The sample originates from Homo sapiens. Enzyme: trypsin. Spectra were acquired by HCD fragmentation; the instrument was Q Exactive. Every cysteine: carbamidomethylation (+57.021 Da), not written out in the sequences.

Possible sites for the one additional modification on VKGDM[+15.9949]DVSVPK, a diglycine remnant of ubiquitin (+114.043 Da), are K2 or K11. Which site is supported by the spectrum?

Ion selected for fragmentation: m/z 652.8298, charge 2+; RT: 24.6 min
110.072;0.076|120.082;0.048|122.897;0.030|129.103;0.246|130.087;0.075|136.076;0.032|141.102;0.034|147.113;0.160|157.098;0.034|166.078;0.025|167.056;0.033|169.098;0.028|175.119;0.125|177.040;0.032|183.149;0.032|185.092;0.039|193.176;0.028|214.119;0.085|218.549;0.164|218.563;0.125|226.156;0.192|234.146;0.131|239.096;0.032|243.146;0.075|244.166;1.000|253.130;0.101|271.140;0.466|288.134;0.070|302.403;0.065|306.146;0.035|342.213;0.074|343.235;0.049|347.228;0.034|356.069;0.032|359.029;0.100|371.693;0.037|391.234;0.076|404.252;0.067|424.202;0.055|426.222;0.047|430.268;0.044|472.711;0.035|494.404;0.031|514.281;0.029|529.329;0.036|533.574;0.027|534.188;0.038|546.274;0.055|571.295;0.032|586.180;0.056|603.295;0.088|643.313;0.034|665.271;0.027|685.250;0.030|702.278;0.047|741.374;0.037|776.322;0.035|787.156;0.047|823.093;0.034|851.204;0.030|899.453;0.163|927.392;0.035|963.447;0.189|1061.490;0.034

So it is K2: VK[+114.0429]GDM[+15.9949]DVSVPK. Take y1 at 147.113, y2 at 244.166 and y9 at 963.447: this evidence fits K2 and not K11.

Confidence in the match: 99%
Peaks accounted for: 129.10 -> y1-H2O, 130.09 -> y1-NH3, 147.11 -> y1, 226.16 -> y2-H2O, 244.17 -> y2, 342.21 -> b2, 343.24 -> y3, 430.27 -> y4, 472.71 -> b8-H2O^2, 529.33 -> y5, 571.30 -> y10-CH4SO^2, 603.30 -> y10^2, 776.32 -> b6, 899.45 -> y9-CH4SO, 963.45 -> y9, 1061.49 -> b9